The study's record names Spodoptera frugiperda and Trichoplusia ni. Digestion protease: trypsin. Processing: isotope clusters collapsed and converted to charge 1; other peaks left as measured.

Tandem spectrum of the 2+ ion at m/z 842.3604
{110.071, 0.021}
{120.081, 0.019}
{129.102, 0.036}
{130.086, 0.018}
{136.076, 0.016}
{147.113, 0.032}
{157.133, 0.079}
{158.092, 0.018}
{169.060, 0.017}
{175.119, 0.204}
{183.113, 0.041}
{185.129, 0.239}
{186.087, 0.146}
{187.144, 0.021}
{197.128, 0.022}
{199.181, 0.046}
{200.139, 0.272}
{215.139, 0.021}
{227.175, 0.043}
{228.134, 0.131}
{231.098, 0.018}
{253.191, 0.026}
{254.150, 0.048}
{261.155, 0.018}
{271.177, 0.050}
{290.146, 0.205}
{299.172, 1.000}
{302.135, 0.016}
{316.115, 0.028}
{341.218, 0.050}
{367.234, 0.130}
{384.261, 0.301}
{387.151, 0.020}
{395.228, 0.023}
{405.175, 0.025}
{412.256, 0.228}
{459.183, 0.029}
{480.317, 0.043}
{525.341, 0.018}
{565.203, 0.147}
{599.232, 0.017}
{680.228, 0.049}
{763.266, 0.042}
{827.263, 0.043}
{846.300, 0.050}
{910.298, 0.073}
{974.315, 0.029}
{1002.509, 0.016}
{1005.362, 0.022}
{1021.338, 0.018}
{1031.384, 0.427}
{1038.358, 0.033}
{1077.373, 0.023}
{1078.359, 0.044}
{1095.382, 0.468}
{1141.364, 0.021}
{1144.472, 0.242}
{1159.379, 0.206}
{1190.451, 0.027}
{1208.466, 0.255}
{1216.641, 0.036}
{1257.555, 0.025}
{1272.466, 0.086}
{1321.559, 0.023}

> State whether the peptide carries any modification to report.
Affirmative: oxidation on M8, oxidation on M9 and carbamidomethylation on C11.

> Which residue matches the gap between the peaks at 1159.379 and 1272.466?
gap=113.087; residue=leucine or isoleucine (L/I); residue mass=113.084

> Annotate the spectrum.
y1: 175.119
y2: 290.146
y3: 405.175
y4: 565.203
y5: 680.228
y6: 827.263
y9: 1159.379
y10: 1272.466
b2: 185.129
b3: 299.172
b4: 412.256
b5: 525.341
y1-NH3: 158.092
y6-CH4SO: 763.266
y7-CH4SO: 910.298
y8-CH4SO: 1038.358
y9-CH4SO: 1095.382
y9-H2O: 1141.364
y10-CH4SO: 1208.466
y11-CH4SO: 1321.559
b4-NH3: 395.228
a2: 157.133
a3: 271.177
a4: 384.261
int. AN: 186.087
int. II-CO: 199.181
int. NI-CO: 200.139
int. II: 227.175
int. NI: 228.134
int. NII: 341.218

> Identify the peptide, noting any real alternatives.
IANIIGQM(+15.99)M(+15.99)DC(+57.02)DDR (secure)

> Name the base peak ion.
It is b3 at m/z 299.172: the first 3 residues (IAN), charge 1+.

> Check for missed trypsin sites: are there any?
Zero.

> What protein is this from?
Spectrin beta chain, non-erythrocytic 1 (LOC118278469, A0A9R0E5Y1, Spodoptera frugiperda), residues 302 to 315; number of other genes with the same peptide: 2.